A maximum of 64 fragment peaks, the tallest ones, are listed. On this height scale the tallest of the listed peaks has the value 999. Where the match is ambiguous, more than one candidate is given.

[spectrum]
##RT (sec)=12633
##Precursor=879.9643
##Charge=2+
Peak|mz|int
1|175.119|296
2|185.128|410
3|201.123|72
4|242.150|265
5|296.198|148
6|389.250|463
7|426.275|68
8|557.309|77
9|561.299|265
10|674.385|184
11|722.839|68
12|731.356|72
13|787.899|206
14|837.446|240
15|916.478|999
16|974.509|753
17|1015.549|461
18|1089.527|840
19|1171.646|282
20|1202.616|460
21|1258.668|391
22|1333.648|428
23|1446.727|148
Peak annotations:
| m/z | ion |
|---|---|
| 175.12 | y1 +R |
| 389.25 | y3 +TL |
| 561.30 | y5 +GD |
| 674.39 | y6 +L |
| 837.45 | y7 +Y |
| 974.51 | y8 +H |
| 1089.53 | y9 +D |
| 1202.62 | y10 +I |
| 1333.65 | y11 +M |
| 731.36 | y12 2+ +Q |
| 787.90 | y13 2+ +L |
| 185.13 | b2 +LA |
| 426.28 | b4 +LQ |
| 557.31 | b5 +M |
| 722.84 | y12-NH3 2+ |
| 242.15 | internal LQ |
Top candidate: LALQMIDHYLGDTLR (prob. 50%); else IALQMIDHYLGDTLR (prob. 50%)
The I/L forms fit the peaks equally well.

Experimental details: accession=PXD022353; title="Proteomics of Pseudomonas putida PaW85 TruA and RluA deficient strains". Source organism: Pseudomonas putida KT2440. Experimental condition: strain: PaW85 (KT2440 isogenic); material: whole cells; genotype: rluA deletion; medium: M9 glucose + casamino acids; time: mid-log phase. Peptides were produced with trypsin as the protease. Instrument: LTQ Orbitrap XL.